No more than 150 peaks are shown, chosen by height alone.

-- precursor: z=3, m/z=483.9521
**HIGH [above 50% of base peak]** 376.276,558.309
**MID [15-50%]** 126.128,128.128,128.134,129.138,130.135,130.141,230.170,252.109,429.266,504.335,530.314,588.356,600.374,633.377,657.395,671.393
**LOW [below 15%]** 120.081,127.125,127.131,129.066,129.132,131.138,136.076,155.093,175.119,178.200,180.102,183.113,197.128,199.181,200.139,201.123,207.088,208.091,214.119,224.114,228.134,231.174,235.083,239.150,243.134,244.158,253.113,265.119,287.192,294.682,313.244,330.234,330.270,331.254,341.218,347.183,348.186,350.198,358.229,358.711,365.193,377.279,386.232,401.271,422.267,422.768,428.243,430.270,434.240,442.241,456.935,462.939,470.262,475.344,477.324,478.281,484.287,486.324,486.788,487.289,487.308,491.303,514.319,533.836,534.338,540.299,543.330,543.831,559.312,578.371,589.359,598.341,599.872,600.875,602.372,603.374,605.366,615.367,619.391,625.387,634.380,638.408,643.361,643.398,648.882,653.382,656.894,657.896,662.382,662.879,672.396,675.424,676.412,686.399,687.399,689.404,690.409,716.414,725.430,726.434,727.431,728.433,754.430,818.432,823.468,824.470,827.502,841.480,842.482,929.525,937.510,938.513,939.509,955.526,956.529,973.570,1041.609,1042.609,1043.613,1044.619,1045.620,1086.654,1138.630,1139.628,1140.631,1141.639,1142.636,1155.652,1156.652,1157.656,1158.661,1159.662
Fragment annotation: y(1) +K(tmt) at 376.276; y(2) +D at 491.303; y(3) +P at 588.356; y(3)(2+) at 294.682; y(5)(2+) +VR at 422.267; y(6)(2+) +E at 486.788; y(7)(2+) +I at 543.330; y(8)(2+) +L at 599.872; y(9)(2+) +N at 656.894; b(2) +HN at 252.109; b(3) +L at 365.193; b(4) +I at 478.281; y(4)-NH3 at 727.431; b(2)-NH3 at 235.083; b(3)-H2O at 347.183; a(2) at 224.114; whole tag at 230.170; reporter at 126.128; reporter at 127.125; reporter at 127.131; reporter at 128.128; reporter at 128.134; reporter at 129.132; reporter at 129.138; reporter at 130.135; reporter at 130.141; reporter at 131.138; whole tag isotope at 231.174; b(2) isotope at 253.113; b(3)-H2O isotope at 348.186; y(1) isotope at 377.279; y(6)(2+) isotope at 487.289; y(3) isotope at 589.359
ID: HNLIEVRPDK(tmt) [near certain]
Modified residues: a TMT 6/10/11-plex tag on K10
Calculated mass: 1448.8303 Da
Error: +2.9 ppm
Explained intensity: 34%
Bonds covered: 8 of 9
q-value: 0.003
Species: Mus musculus
Measured neutral mass: 1448.834 Da
Stretches of unproven order: V6-R7

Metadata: The sample was sourced from Mus musculus. The sample: run type: fraction series; material: liver; genotype: Hlcs floxed; time: 24 h fasted; tmt mix: eGFP-injected control and iCre-injected Hlcs liver knockout; fraction: 18. Cleavage enzyme: trypsin. The mass spectrometer used was Orbitrap Fusion Lumos, with HCD as the fragmentation method.